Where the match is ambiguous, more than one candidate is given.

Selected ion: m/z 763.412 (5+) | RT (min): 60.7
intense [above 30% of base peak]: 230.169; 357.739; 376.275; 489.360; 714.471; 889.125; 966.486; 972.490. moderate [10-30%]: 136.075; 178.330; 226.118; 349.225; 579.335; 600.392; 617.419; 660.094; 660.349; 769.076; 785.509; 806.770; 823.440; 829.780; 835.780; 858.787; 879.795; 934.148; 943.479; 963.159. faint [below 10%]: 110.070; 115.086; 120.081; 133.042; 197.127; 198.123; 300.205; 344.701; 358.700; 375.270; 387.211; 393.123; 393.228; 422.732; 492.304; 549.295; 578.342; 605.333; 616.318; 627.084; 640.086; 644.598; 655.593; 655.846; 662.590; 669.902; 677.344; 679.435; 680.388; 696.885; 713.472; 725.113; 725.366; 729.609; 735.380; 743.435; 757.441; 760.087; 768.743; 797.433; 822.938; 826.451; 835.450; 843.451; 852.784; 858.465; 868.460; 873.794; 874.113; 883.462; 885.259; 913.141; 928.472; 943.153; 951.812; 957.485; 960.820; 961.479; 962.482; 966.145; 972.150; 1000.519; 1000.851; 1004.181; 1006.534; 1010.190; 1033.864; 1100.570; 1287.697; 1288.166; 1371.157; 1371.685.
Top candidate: (tmt)-YVSHGATGK(tmt)GNDQVRFELSC(cam)YSLAPQIK(tmt) (99%)
Mods: a TMT 6/10/11-plex tag on the N-terminus, a TMT 6/10/11-plex tag on K9, carbamidomethylation on C20 and a TMT 6/10/11-plex tag on K28 | Molecular formula: C161[13C]12H273N42[15N]3O49S | Theoretical neutral mass: 3812.0288 Da | Cleavages seen: 18 of 27 | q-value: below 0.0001 | Protein match: Argininosuccinate synthase (ASS1, P00966) | Order taken from the database: Y1-V2, T7-K9, G10-D12, Q13-E17
Identified fragments: 714.471 -> y4 | 489.360 -> y2 | 357.739 -> y4 2+ | 376.275 -> y1 | 889.125 -> b20 3+ | 972.490 -> b22 3+ | 230.169 -> intact tag | 943.479 -> b21 3+ | 136.075 -> immonium Y | 617.419 -> y3 | 835.780 -> b19 3+ | 823.440 -> b12 2+ | 226.118 -> int(PQ) | 600.392 -> y3-NH3 | 806.770 -> b18 3+ | 769.076 -> b17 3+ | 579.335 -> b3 | 785.509 -> y5 | 349.225 -> y4-NH3 2+ | 110.070 -> immonium H | 1033.864 -> b24 3+ | 1010.190 -> b23 3+ | 492.304 -> b2 | 387.211 -> b5 2+ | 358.700 -> b4 2+ | 198.123 -> int(PQ-CO) | 133.042 -> immonium C(cam) | 1006.534 -> b15-NH3 2+ | 120.081 -> immonium F | 549.295 -> b12 3+ | 680.388 -> b9 2+ | 422.732 -> b6 2+

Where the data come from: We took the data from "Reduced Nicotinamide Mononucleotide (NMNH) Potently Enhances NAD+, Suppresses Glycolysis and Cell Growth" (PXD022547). The sample originates from Homo sapiens. Sample details: material: cultured cells. Enzyme used for proteolysis: trypsin. The mass spectrometer used was Orbitrap Fusion Lumos, with HCD as the fragmentation method.